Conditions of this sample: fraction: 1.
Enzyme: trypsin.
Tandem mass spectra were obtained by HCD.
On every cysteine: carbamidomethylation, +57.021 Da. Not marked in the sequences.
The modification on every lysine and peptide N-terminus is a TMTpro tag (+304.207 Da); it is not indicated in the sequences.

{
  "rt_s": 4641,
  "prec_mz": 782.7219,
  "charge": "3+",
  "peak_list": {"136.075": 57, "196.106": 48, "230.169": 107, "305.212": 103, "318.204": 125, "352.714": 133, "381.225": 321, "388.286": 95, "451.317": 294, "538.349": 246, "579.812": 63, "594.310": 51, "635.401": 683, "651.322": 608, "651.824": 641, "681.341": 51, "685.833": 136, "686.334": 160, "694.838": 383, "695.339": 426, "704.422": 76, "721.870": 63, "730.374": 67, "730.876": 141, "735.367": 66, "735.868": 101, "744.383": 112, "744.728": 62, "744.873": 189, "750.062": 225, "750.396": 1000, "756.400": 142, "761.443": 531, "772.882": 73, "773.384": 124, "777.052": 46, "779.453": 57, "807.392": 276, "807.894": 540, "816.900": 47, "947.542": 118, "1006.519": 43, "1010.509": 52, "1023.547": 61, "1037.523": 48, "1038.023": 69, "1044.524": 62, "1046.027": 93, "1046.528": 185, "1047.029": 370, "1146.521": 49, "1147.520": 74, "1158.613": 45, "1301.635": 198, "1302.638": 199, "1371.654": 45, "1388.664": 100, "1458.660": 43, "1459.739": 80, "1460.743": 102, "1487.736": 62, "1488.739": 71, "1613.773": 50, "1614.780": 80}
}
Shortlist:
  RAETFGGYDSVGS[Phospho]PSK, highly likely, 90%
Modifications: phosphorylation on S13 | Formula: C87[13C]14H159N22[15N]4O35P | Explained intensity: 64% | Neutral mass: 2345.144 Da | Order taken from the database: R1-G7, Y8-D9
Ions assigned:
635.401 → y(3)
651.824 → b(9)++ iso1
651.322 → b(9)++
761.443 → y(5)-H3PO4
695.339 → b(10)++ iso1
694.838 → b(10)++
381.225 → y(5)-H3PO4++
451.317 → y(1)
807.392 → b(13)-H3PO4++
538.349 → y(2)
750.062 → prec-H3PO4+++
1302.638 → b(9) iso1
1301.635 → b(9)
686.334 → b(10)-H2O++ iso1
685.833 → b(10)-H2O++
352.714 → y(4)-H3PO4++
318.204 → y(3)++
773.384 → b(12)++ iso1
947.542 → y(7)-H3PO4
305.212 → whole tag
1460.743 → a(11) iso1
735.868 → b(11)-H2O++ iso1
1388.664 → b(10)
1459.739 → a(11)
1614.780 → b(13)-H3PO4 iso1
704.422 → y(4)-H3PO4
772.882 → b(12)++
1488.739 → b(11) iso1
735.367 → b(11)-H2O++
1487.736 → b(11)
1023.547 → b(7)
136.075 → imm Y
1613.773 → b(13)-H3PO4
777.052 → prec-NH3+++
1371.654 → b(10)-NH3
1006.519 → b(7)-NH3